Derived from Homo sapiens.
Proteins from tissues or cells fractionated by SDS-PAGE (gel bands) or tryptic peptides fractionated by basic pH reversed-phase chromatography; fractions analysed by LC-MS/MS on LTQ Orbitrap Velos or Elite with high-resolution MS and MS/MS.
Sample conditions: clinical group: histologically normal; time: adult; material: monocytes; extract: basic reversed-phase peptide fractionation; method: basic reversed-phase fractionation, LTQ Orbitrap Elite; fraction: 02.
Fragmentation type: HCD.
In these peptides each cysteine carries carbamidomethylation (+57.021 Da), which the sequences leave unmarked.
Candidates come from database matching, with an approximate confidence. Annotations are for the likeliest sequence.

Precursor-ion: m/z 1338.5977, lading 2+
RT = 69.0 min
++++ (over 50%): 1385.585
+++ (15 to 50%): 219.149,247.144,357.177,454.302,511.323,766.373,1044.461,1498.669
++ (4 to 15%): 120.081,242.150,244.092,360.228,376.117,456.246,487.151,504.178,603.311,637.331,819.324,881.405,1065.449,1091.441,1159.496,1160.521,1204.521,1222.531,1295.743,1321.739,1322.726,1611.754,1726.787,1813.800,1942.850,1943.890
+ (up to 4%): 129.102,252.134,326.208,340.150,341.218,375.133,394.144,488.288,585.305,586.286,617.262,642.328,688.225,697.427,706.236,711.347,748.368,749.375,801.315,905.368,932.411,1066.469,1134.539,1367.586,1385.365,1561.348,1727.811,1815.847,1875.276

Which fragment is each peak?
y5 637.331, y6 +E 766.373, y7 +D 881.405, y8 +Y 1044.461, y9 +D 1159.496, y11 +PE 1385.585, y12 +I 1498.669, y13 +I 1611.754, y14 +D 1726.787, y15 +S 1813.800, y16 +E 1942.850, b2 +FV 247.144, b3 +L 360.228, b4 +Q 488.288, b5 +D 603.311, b9 1065.449, y6-18 748.368, y11-18 1367.586, b5-18 585.305, b5-17 586.286, b8-18 932.411, b10-18 1160.521, a2 219.149, LQ internal 242.150, QD internal 244.092, VLQ internal 341.218, LQD internal 357.177, QDM internal 375.133, DME internal 376.117, VLQD internal 456.246, QDME internal 504.178, imm. F 120.081

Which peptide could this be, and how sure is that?
FVLQDMESDIIPEDYDERGELY (90%)

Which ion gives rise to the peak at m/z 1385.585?
Identity of m/z 1385.585: y11 - the last 11 residues (PEDYDERGELY), charge 1+.

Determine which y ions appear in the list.
y5, y6, y7, y8, y9, y11, y12, y13, y14, y15 and y16.